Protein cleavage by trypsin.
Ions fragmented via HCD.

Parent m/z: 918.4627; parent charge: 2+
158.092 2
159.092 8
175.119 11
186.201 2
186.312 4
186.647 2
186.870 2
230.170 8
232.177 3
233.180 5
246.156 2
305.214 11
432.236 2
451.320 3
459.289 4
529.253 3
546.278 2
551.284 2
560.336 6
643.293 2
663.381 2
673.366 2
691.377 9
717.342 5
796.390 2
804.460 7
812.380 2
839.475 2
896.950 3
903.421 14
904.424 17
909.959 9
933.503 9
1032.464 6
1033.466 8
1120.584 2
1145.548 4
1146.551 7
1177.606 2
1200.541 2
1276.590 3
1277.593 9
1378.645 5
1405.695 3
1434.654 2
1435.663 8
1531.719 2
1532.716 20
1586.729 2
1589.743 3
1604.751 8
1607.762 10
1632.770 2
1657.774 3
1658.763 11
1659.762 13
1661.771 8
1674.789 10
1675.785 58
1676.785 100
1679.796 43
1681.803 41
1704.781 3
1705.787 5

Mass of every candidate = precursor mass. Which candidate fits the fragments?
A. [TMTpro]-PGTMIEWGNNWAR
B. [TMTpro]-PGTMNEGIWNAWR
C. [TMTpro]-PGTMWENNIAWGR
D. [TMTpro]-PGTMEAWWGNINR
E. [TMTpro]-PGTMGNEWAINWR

Candidate A. Matched b and y fragment ions: 15 for A, 9 for B, 7 for C, 7 for D and 7 for E.

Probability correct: 99%
Fragment annotation:
  158.092 y1-NH3
  159.092 Imm-W
  175.119 y1
  246.156 y2
  305.214 tag ion
  432.236 y3
  459.289 b2
  529.253 y4-NH3
  546.278 y4
  560.336 b3
  643.293 y5-NH3
  663.381 a4
  673.366 b4-H2O
  691.377 b4
  717.342 y6
  804.460 b5
  903.421 y7
  933.503 b6
  1032.464 y8
  1145.548 y9
  1276.590 y10
  1434.654 y12